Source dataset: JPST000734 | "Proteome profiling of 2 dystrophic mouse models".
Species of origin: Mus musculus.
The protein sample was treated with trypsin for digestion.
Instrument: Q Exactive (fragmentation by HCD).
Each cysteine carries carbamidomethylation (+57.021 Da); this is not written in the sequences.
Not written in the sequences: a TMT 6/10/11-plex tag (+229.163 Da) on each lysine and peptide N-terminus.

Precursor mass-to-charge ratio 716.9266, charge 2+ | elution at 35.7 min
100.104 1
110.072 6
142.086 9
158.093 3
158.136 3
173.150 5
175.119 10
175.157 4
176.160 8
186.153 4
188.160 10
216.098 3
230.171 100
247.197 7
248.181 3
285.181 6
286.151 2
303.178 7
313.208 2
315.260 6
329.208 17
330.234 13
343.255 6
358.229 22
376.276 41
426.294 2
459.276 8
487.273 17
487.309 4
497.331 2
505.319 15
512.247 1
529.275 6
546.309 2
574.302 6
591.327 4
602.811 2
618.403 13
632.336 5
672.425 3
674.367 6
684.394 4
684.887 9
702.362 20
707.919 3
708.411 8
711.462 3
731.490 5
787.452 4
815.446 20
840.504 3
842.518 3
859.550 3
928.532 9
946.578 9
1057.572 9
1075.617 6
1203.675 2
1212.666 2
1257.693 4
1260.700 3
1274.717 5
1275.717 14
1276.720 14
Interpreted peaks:
m/z 376.276: y1 +K
m/z 505.319: y2 +E
m/z 618.403: y3 +L
m/z 731.490: y4 +L
m/z 859.550: y5 +Q
m/z 946.578: y6 +S
m/z 1075.617: y7 +E
m/z 358.229: b1 +Q
m/z 487.273: b2 +E
m/z 574.302: b3 +S
m/z 702.362: b4 +Q
m/z 815.446: b5 +L
m/z 928.532: b6 +L
m/z 1057.572: b7 +E
m/z 487.309: y2-H2O
m/z 842.518: y5-NH3
m/z 330.234: a1
m/z 459.276: a2
m/z 546.309: a3
m/z 674.367: a4
m/z 787.452: a5
m/z 707.919: precursor-H2O 2+
m/z 708.411: precursor-NH3 2+
m/z 216.098: internal SQ
m/z 230.171: intact tag
Peptide call: QESQLLEK
Estimated confidence: very strong
PTMs: only the fixed ones | Calculated monoisotopic mass: 1431.8339 Da | Precursor error: +3.3 ppm | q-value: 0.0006 | Protein's organism: Mus musculus | Measured neutral mass: 1431.839 Da | Order not fixed by the main ion series: none